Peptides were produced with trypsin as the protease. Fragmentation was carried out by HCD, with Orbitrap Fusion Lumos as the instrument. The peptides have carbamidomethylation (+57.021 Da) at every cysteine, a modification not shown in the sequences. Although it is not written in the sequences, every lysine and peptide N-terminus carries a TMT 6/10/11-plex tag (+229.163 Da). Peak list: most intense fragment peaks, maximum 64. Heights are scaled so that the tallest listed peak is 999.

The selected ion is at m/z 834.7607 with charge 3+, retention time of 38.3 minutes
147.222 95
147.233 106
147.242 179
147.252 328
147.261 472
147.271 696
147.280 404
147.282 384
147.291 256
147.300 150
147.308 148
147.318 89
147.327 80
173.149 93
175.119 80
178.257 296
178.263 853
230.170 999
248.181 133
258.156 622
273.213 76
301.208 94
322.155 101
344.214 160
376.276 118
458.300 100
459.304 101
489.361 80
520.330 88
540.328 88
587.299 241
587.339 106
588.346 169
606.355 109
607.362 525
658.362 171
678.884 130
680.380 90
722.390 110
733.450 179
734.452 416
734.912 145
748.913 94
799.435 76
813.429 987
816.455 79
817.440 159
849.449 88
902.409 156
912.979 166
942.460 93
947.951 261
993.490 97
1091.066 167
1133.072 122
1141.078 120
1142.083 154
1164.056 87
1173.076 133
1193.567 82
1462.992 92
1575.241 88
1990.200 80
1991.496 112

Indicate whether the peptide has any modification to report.
Yep: oxidation on M16.

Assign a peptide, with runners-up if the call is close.
ALEDETKNHEAQIQDM[Oxidation]R
Confidence: very strong, 99%

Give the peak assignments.
y1 175.119, intact tag 230.170, y2-CH4SO 258.156, a1 273.213, b1 301.208, y2 322.155, b4 658.362, b8^2 680.380, b9^2 748.913, b10^2 813.429, b12^2 912.979, y8-CH4SO 942.460, b15^2 1091.066, y10-CH4SO 1193.567

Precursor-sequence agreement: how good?
That is an error of +0.7 ppm, since the calculated m/z is 834.7601.

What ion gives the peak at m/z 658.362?
Assignment for m/z 658.362: b4, i.e. the first 4 residues (ALED), charge 1+.

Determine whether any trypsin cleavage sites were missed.
1: after K7.